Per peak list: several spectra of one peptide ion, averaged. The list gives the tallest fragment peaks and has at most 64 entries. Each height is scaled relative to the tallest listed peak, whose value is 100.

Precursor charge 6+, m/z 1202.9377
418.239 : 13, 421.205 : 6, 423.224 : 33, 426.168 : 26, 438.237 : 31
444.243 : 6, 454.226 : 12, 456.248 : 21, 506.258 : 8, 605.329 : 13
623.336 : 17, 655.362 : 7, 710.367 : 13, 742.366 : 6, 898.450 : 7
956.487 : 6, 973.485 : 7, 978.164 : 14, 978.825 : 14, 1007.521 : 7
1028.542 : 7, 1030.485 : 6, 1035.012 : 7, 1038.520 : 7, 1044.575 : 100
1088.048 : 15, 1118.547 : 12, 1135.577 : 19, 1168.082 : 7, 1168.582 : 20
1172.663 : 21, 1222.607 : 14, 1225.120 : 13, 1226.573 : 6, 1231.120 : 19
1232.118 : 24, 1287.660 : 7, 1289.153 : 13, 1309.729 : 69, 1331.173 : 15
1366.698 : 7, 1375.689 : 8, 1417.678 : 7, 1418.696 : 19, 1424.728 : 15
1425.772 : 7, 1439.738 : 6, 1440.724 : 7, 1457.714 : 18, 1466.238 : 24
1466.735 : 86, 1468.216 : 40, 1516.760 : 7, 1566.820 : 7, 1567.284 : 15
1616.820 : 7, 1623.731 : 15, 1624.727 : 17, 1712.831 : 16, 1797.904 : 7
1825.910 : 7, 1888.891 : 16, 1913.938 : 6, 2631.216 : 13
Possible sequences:
1. DYFPEPVTVSWNSGALTSGVHTFPAVLQSSGLYSLSSVVTVPSSSLGTQTYIC(cam)NVN(deam)HKPSNTKVDKR (55%)
2. DYFPEPVTVSWNSGALTSGVHTFPAVLQSSGLYSLSSVVTVPSSSLGTQTYIC(cam)N(deam)VNHKPSNTKVDKR (5%)
3. something unlisted (40%)
The fragments leave the site open.
Assigned peaks for the leading candidate: 418.239 y3, 421.205 int(SGLY), 423.224 int(PEPV), 426.168 b3, 444.243 int(TKVD), 506.258 int(QTYI), 623.336 int(PEPVTV), 655.362 y11^2+, 978.164 y26^3+, 1028.542 y17-H2O^2+, 1030.485 b9-H2O, 1044.575 y9, 1088.048 y18^2+, 1172.663 y10, 1222.607 y21-NH3^2+, 1231.120 y21^2+, 1287.660 y22^2+, 1309.729 y11, 1331.173 b25^2+, 1375.689 y38^3+, 1417.678 b12-H2O, 1424.728 y12, 1457.714 y26-H2O^2+, 1466.735 y26^2+, 1566.820 y28^2+, 1616.820 b31^2+, 1797.904 y15

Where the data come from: Peptide fragmentation: HCD.